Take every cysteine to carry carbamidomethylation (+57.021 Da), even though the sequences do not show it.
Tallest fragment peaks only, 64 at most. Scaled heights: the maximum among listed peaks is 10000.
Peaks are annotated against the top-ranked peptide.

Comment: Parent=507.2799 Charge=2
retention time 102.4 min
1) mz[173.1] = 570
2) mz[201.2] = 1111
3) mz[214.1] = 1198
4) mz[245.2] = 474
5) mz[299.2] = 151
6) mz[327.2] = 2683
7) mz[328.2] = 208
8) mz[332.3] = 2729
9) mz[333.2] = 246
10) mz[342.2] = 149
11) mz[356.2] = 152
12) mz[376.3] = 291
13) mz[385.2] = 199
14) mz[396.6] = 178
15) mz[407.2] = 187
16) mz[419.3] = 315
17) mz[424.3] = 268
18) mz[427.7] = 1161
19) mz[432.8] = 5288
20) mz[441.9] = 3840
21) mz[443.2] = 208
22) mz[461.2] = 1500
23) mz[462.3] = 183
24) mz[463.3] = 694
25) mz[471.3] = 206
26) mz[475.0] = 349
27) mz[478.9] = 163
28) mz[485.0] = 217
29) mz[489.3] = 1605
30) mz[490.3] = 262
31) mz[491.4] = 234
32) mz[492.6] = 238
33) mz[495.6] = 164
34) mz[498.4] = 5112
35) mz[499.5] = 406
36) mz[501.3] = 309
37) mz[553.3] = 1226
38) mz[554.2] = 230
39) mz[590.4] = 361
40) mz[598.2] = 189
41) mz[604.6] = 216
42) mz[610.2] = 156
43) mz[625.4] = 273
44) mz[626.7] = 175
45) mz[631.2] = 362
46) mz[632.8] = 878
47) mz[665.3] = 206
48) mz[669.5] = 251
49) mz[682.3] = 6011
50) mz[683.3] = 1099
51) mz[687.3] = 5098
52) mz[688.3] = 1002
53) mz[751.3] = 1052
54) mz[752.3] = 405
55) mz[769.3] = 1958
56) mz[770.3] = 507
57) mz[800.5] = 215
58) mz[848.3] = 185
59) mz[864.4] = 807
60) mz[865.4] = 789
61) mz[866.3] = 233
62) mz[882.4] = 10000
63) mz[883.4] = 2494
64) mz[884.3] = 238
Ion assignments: 882.4: b8; 682.3: b6; 498.4: p-18^2; 687.3: y6; 332.3: y3; 327.2: b3; 883.4: b8 iso1; 769.3: b7; 461.2: y4; 553.3: b5; 214.1: b2; 683.3: b6 iso1; 751.3: b7-18; 688.3: y6 iso1; 864.4: b8-18; 770.3: b7 iso1; 245.2: y2; 590.4: y5; 424.3: b4; 554.2: b5 iso1; 800.5: y7; 443.2: y4-18; 665.3: b6-17; 462.3: y4 iso1; 299.2: a3
Sequences that fit:
1. VNLPEESLL (99%)
Modifications: none
Calculated monoisotopic mass: 1012.5441 Da
Precursor mass error: +1.2 ppm
Intensity explained: 67%
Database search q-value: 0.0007
Species: Homo sapiens
Observed mass: 1012.545 Da
Order not fixed by the main ion series: V1-N2

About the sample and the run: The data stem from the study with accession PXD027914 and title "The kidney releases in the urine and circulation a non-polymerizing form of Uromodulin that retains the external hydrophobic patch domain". The sample comes from Homo sapiens. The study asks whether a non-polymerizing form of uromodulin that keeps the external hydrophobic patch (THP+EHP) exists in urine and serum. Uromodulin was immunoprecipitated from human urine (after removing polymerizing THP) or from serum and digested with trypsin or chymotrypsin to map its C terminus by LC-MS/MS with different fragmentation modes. Recorded for this sample: method: Orbitrap Fusion Lumos, chymotrypsin digest, CID. Proteins were cut into peptides with chymotrypsin. Fragmentation type: CID. Fragment masses are of low resolution, good to about 0.5 m/z.